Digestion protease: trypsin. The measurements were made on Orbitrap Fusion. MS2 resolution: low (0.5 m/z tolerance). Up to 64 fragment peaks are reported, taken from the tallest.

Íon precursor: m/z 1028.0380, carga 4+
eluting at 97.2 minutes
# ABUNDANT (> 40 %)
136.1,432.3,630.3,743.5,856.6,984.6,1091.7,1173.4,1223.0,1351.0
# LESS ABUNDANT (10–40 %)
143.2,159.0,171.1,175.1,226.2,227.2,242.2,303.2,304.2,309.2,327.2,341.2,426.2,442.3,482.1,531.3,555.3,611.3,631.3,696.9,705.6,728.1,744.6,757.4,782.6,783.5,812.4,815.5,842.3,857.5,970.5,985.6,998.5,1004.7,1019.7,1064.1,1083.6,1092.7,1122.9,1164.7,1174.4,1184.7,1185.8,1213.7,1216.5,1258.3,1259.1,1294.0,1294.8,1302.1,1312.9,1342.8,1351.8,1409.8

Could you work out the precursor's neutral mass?
Applying (m/z − 1.00728) × 4 yields 4108.123 Da.

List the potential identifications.
- KRYPELDLELITDHGNTADYVAANPQTVQLIVVGAER	near certain, 99%

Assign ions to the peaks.
175.1 -> y1+, 304.2 -> y2+, 432.3 -> y4+, 531.3 -> y5+, 630.3 -> y6+, 743.5 -> y7+, 856.6 -> y8+, 984.6 -> y9+, 1083.6 -> y10+, 1184.7 -> y11+, 1312.9 -> y12+, 1409.8 -> y13+, 705.6 -> y13++, 143.2 -> b2++, 1091.7 -> b19++, 1173.4 -> b20++, 782.6 -> b20+++, 1223.0 -> b21++, 815.5 -> b21+++, 1258.3 -> b22++, 1294.0 -> b23++, 1351.0 -> b24++, 1122.9 -> b30+++, 1213.7 -> b21-H2O++, 998.5 -> b8-NH3+ or b17++, 136.1 -> imm. Y, 631.3 -> y6+ isotope, 744.6 -> y7+ isotope, 857.5 -> y8+ isotope, 985.6 -> y9+ isotope, 1185.8 -> y11+ isotope